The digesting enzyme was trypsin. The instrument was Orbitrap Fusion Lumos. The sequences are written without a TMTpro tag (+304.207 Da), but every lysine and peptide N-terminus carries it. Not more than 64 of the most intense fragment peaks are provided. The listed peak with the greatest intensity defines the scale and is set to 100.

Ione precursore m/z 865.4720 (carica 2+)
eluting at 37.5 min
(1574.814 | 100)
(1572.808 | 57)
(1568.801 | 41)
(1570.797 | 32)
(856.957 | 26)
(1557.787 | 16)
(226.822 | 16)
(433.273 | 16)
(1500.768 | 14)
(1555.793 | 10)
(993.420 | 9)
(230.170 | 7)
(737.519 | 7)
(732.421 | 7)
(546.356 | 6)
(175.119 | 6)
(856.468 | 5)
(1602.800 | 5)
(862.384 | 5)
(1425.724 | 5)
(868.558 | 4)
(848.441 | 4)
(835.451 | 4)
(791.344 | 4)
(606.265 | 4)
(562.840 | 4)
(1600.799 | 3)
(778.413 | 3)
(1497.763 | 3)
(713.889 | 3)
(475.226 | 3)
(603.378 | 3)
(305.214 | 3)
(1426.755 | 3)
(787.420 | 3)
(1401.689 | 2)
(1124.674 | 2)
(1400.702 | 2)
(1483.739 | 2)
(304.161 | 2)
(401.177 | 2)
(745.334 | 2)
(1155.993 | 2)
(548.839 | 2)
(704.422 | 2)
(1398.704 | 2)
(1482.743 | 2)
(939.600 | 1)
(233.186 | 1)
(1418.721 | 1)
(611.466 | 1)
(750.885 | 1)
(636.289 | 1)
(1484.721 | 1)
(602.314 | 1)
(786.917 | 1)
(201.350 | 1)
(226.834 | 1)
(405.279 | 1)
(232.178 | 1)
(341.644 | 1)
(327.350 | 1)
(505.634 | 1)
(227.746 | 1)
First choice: KMAGQMGNER
How sure: confident
PTMs: only the fixed ones; Formula: C59[13C]14H126N18[15N]4O21S2; Theoretical neutral mass: 1728.9260 Da; Precursor mass error: +2.0 ppm; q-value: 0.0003; Measured neutral mass: 1728.929 Da; Order not shown by the fragments: G4-Q5, G7-N8
Identified fragments:
(1574.814 | 100) unknown
(1572.808 | 57) unknown
(1568.801 | 41) unknown
(1570.797 | 32) unknown
(856.957 | 26) prec-NH3^2+
(1557.787 | 16) unknown
(226.822 | 16) unknown
(433.273 | 16) unknown
(1500.768 | 14) unknown
(1555.793 | 10) unknown
(993.420 | 9) y9
(230.170 | 7) unknown
(737.519 | 7) b1
(732.421 | 7) unknown
(546.356 | 6) unknown
(175.119 | 6) y1
(856.468 | 5) prec-H2O^2+
(1602.800 | 5) unknown
(862.384 | 5) y8
(1425.724 | 5) unknown
(868.558 | 4) b2
(848.441 | 4) unknown
(835.451 | 4) unknown
(791.344 | 4) y7
(606.265 | 4) y5
(562.840 | 4) b5^2+
(1600.799 | 3) unknown
(778.413 | 3) b9^2+
(1497.763 | 3) unknown
(713.889 | 3) b8^2+
(475.226 | 3) y4
(603.378 | 3) unknown
(305.214 | 3) intact tag
(1426.755 | 3) unknown
(787.420 | 3) unknown
(1401.689 | 2) unknown
(1124.674 | 2) b5
(1400.702 | 2) unknown
(1483.739 | 2) unknown
(304.161 | 2) y2
(401.177 | 2) y3-NH3
(745.334 | 2) unknown
(1155.993 | 2) unknown
(548.839 | 2) unknown
(704.422 | 2) unknown
(1398.704 | 2) unknown
(1482.743 | 2) unknown
(939.600 | 1) b3
(233.186 | 1) unknown
(1418.721 | 1) unknown
(611.466 | 1) unknown
(750.885 | 1) unknown
(636.289 | 1) unknown
(1484.721 | 1) unknown
(602.314 | 1) unknown
(786.917 | 1) unknown
(201.350 | 1) unknown
(226.834 | 1) unknown
(405.279 | 1) unknown
(232.178 | 1) unknown
(341.644 | 1) unknown
(327.350 | 1) unknown
(505.634 | 1) unknown
(227.746 | 1) unknown